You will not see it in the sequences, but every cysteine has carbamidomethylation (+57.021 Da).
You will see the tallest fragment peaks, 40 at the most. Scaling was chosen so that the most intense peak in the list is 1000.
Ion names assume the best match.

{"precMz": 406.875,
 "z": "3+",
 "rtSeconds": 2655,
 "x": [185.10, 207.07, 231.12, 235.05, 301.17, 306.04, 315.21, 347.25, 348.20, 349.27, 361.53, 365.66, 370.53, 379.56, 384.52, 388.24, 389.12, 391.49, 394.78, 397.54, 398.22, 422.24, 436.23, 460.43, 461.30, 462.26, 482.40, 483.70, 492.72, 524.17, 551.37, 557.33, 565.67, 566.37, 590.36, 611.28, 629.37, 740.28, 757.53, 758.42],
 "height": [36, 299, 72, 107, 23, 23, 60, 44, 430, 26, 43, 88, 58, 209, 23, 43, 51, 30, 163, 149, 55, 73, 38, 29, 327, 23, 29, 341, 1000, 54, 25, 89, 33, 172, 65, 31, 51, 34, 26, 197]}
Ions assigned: 185.10 (y1), 207.07 (a2), 231.12 (y3++), 235.05 (b2), 315.21 (b5++), 348.20 (y2), 379.56 (b6++), 436.23 (b7++), 461.30 (y3), 462.26 (y3 M+1), 492.72 (y7++), 557.33 (y8-H2O++), 566.37 (y8++), 590.36 (y4), 611.28 (b5-H2O), 629.37 (b5), 758.42 (b6)
Suggested sequence: SFK[+8.0142]EEEIYR[+10.0083], probability 0.99
Modifications: a heavy SILAC label on K3 and a heavy SILAC label on R9
Chemical formula: C42[13C]12H81N7[15N]6O18
Share of listed intensity explained: 69%
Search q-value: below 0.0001
Protein match: Glucose-6-phosphate 1-dehydrogenase (zwf, A0A0H3KGM7)
Protein positions: 171-179
Organism: Staphylococcus aureus
Stretches of unproven order: K3-E5

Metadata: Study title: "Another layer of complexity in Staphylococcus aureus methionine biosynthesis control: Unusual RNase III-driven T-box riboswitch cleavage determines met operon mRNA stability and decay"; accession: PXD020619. Sample species: Staphylococcus aureus subsp. aureus str. Newman. Proteins were subjected to digestion with trypsin. Acquired with CID fragmentation. Fragment tolerance: 0.5 m/z.